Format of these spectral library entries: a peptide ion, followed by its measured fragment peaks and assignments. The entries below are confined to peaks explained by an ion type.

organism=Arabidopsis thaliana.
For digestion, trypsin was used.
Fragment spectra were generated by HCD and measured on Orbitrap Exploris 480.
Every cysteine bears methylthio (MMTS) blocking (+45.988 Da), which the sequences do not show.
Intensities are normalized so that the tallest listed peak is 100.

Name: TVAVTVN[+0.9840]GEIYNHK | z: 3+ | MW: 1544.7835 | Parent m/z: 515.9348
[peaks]
129.103 = 7 (y1-H2O),
130.087 = 2 (y1-NH3),
136.076 = 8 (immonium Y),
143.118 = 18 (internal VA-CO),
147.113 = 4 (y1),
171.113 = 12 (internal VA),
173.129 = 100 (a2),
183.113 = 3 (b2-H2O),
201.124 = 28 (b2),
252.110 = 1 (internal NH),
254.151 = 10 (b3-H2O),
266.163 = 2 (y2-H2O),
272.161 = 15 (b3),
284.173 = 5 (y2),
302.099 = 2 (internal N[+0.9840]GE),
353.219 = 3 (b4-H2O),
371.230 = 1 (b4),
381.189 = 1 (y3-NH3),
398.216 = 5 (y3),
430.716 = 1 (y7^2),
488.232 = 6 (y8^2),
537.765 = 3 (y9^2),
544.252 = 2 (y4-NH3),
561.279 = 7 (y4),
579.285 = 1 (y10-H2O^2),
588.290 = 1 (y10^2),
637.827 = 1 (y11^2),
674.363 = 5 (y5),
714.360 = 8 (y13-NH3^2),
803.408 = 2 (y6),
860.429 = 6 (y7),
957.444 = 4 (y8-H2O),
958.434 = 6 (y8-NH3),
975.456 = 33 (y8),
1056.511 = 1 (y9-H2O),
1074.523 = 7 (y9),
1157.564 = 1 (y10-H2O),
1158.553 = 1 (y10-NH3),
1175.572 = 6 (y10)
Confidence: 99%

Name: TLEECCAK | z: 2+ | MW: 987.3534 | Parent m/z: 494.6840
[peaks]
129.103 = 10 (y1-H2O),
130.087 = 5 (y1-NH3),
147.113 = 9 (y1),
187.145 = 100 (a2),
197.129 = 2 (b2-H2O),
200.140 = 2 (y2-H2O),
215.140 = 15 (b2),
218.150 = 9 (y2),
231.098 = 1 (internal EE-CO),
241.082 = 2 (internal EE-H2O),
243.134 = 2 (internal LE),
259.093 = 5 (internal EE),
271.007 = 1 (internal CC-CO),
279.047 = 1 (internal EC),
299.002 = 1 (internal CC),
367.147 = 8 (y3),
390.079 = 5 (internal EEC-H2O),
408.090 = 4 (internal EEC),
410.034 = 1 (internal ECC-H2O),
428.045 = 2 (internal ECC),
499.082 = 1 (internal ECCA),
516.145 = 12 (y4),
557.088 = 2 (internal EECC),
627.177 = 3 (y5-H2O),
645.188 = 12 (y5),
756.220 = 10 (y6-H2O),
774.230 = 40 (y6),
887.314 = 6 (y7)
Confidence: 99%